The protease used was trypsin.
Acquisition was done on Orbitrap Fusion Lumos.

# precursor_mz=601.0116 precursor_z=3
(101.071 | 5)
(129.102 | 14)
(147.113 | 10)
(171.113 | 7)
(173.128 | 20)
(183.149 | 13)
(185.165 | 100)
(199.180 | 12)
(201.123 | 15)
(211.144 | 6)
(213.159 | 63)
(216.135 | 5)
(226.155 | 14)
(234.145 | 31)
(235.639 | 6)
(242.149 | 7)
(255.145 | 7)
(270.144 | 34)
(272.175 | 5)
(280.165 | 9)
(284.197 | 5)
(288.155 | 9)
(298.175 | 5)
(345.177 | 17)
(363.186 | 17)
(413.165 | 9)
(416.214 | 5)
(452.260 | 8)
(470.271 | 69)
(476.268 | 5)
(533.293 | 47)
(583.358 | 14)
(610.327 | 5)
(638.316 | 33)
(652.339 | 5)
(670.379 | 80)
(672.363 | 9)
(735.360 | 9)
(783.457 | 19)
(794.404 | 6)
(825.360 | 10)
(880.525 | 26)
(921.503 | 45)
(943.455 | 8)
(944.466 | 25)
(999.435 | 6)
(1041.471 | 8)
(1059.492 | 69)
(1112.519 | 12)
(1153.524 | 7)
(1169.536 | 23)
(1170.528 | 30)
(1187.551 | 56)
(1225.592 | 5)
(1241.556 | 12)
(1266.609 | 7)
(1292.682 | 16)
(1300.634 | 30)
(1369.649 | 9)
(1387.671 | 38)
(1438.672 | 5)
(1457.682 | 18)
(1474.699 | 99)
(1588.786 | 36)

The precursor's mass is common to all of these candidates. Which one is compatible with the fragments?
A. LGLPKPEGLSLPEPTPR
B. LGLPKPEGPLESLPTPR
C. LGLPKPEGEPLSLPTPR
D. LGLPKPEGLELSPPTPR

Candidate C: LGLPKPEGEPLSLPTPR. Matched b and y ions stand at 6 for A, 8 for B, 10 for C and 6 for D.

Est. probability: 99%
Explained peaks: y6+ 670.379; y4+ 470.271; b9+ 921.503; internal-PKPEGE 638.316; y8+ 880.525; y12+ 1292.682; y5+ 583.358; internal-PEGE 413.165; internal-PLS-H2O 280.165; y4-H2O+ 452.260; b2+ 171.113; y2-NH3+ 255.145; y4++ 235.639; internal-PLS 298.175; y2+ 272.175; b3+ 284.197